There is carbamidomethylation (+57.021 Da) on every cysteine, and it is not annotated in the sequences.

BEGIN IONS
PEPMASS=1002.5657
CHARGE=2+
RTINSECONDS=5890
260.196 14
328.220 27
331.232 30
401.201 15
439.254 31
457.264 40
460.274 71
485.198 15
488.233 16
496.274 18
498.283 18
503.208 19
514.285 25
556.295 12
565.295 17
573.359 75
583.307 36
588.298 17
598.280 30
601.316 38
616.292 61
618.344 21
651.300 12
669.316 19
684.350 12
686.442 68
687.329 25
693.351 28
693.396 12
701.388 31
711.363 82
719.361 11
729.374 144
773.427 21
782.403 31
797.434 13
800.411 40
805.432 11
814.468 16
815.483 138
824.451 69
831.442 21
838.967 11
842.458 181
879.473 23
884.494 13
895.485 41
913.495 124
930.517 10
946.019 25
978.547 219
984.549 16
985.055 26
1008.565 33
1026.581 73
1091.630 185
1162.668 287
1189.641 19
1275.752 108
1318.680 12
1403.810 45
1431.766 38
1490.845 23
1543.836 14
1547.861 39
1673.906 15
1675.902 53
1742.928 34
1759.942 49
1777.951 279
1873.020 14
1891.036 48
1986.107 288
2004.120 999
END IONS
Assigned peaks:
260.196 y2 +IK
331.232 y3 +A
460.274 y4 +E
573.359 y5 +L
686.442 y6 +I
815.483 y7 +E
978.547 y8 +Y
1091.630 y9 +L
1162.668 y10 +A
1275.752 y11 +L
1403.810 y12 +Q
1490.845 y13 +S
1547.861 y14 +G
1777.951 y16 +TE
1891.036 y17 +L
946.019 y17^2+
328.220 b3 +ILT
457.264 b4 +E
514.285 b5 +G
601.316 b6 +S
729.374 b7 +Q
842.458 b8 +L
913.495 b9 +A
1026.581 b10 +L
1189.641 b11 +Y
1318.680 b12 +E
1431.766 b13 +I
1673.906 b15 +LE
693.396 y12-H2O^2+
1759.942 y16-H2O
1873.020 y17-H2O
439.254 b4-H2O
496.274 b5-H2O
583.307 b6-H2O
711.363 b7-H2O
824.451 b8-H2O
895.485 b9-H2O
1008.565 b10-H2O
814.468 a8
2004.120 prec
401.201 LTEG internal
Top candidate: ILTEGSQLALYEILEAIK
Confidence: 0.99
PTMs: none
Molecular formula: C92H154N20O29
Theoretical neutral mass: 2003.1191 Da
Mass error: -1.1 ppm
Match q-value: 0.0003
Source protein: Kininogen-1-like (LOC113065197, A0A6P6M6M8)
Protein positions: 49-66
Order not shown by the fragments: I17-K18

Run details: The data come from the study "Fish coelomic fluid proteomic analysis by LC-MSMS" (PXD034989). For digestion, trypsin was used. MS instrument: timsTOF Pro.